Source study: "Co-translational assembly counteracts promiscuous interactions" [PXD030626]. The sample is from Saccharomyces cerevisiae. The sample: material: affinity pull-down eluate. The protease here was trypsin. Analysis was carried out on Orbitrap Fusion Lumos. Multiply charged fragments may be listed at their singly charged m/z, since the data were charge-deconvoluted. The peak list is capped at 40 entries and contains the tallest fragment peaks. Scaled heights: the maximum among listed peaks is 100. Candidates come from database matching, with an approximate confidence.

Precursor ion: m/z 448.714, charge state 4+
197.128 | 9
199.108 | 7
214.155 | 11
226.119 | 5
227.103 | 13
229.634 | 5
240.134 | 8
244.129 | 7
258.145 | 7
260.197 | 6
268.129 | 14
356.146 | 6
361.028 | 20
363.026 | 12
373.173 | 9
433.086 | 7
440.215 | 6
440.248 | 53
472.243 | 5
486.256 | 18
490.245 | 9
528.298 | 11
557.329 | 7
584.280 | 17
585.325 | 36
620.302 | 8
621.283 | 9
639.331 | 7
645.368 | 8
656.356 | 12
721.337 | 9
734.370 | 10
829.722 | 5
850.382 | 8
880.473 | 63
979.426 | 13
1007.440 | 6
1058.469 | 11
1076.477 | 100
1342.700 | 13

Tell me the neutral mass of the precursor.
Take the m/z, subtract 1.00728, multiply what remains by 4, and you get 1790.827 Da.

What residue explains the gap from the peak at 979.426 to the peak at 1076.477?
Measured gap 97.051 versus residue mass 97.053: a match to proline (P).

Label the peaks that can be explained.
y5 584.280
y6 +H 721.337
y7 +E 850.382
y8 +E 979.426
y9 +P 1076.477
b2 +DK 244.129
b3 +E 373.173
b4 +I 486.256
b5 +V 585.325
y2-H2O 258.145
y9-H2O 1058.469
b2-H2O 226.119
b2-NH3 227.103
b3-NH3 356.146
a5 557.329

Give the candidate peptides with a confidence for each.
DKEIVMPEEHHGNEK, 99%

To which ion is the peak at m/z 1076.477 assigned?
m/z 1076.477: y9, the last 9 residues (PEEHHGNEK), charge 1+.

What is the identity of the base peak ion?
m/z 1076.477 corresponds to y9, i.e. the last 9 residues (PEEHHGNEK), charge 1+.

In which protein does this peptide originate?
ARF guanine-nucleotide exchange factor 2 (GEA2, P39993), residues 753 to 767.

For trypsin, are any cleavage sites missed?
Yes, 1: after K2.